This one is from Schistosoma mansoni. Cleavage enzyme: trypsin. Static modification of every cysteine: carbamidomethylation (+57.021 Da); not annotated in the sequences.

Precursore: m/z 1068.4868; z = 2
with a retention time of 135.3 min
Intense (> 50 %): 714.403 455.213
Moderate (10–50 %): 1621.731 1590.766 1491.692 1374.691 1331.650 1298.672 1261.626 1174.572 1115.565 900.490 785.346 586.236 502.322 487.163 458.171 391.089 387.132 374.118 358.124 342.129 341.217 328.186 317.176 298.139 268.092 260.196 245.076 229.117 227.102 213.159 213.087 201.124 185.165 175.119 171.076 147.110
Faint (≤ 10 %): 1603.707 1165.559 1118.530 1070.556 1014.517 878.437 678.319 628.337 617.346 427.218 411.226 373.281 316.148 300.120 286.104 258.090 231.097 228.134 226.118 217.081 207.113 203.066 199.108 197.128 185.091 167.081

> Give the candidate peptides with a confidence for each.
1) VLDSTECTDTNWPDELIK - probable

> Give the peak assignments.
714.403 y(6), 455.213 int. PDEL, 185.165 a(2), 342.129 int. PDE, 298.139 int. LDS-18, 147.110 y(1), 900.490 y(7), 213.159 b(2), 328.186 b(3), 1115.565 y(9), 1331.650 y(11), 1491.692 y(12), 502.322 y(4), 260.196 y(2), 373.281 y(3), 1014.517 y(8), 316.148 int. LDS, 1603.707 y(13)-17, 617.346 y(5)

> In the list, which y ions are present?
y1, y2, y3, y4, y5, y6, y7, y8, y9, y11 and y12.

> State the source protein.
Eukaryotic translation initiation factor 3 subunit M (A0A5K4F9L7), residues 29 to 46.